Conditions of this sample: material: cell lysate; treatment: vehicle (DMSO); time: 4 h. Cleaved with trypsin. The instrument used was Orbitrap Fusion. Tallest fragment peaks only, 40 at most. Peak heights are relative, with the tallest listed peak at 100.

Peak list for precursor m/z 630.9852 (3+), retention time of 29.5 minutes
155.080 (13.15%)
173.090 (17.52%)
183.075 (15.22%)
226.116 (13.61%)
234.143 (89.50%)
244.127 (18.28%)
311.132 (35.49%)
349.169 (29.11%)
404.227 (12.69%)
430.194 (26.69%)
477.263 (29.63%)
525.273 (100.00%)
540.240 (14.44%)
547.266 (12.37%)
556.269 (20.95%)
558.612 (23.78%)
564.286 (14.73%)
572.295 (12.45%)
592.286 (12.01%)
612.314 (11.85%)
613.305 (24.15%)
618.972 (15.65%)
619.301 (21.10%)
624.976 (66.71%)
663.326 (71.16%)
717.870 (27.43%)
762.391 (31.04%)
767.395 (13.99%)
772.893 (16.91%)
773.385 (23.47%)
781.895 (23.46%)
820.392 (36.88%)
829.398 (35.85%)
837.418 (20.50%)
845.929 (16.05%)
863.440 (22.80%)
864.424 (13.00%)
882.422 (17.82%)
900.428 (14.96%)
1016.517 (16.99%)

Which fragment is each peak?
[(234.14, "y2 +SK"), (349.17, "y3 +N(deam)"), (477.26, "y4 +K"), (592.29, "y5 +D"), (663.33, "y6 +A"), (762.39, "y7 +V"), (863.44, "y8 +T"), (717.87, "y13(2+)"), (781.90, "y14(2+) +Q"), (845.93, "y15(2+) +Q"), (564.29, "y15(3+)"), (900.43, "b8"), (829.40, "b15(2+)"), (772.89, "y14-18(2+)"), (773.39, "y14-17(2+)"), (837.42, "y15-17(2+)"), (183.08, "b2-18"), (311.13, "b3-18"), (540.24, "b5-18"), (767.40, "b7-18"), (882.42, "b8-18"), (556.27, "b10-18(2+)"), (820.39, "b15-18(2+)"), (173.09, "a2"), (624.98, "prec-18(3+)"), (244.13, "internal DK")]

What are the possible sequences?
EAQQTKVDQTVADKN(deam)SK
Confidence in the match: 0.98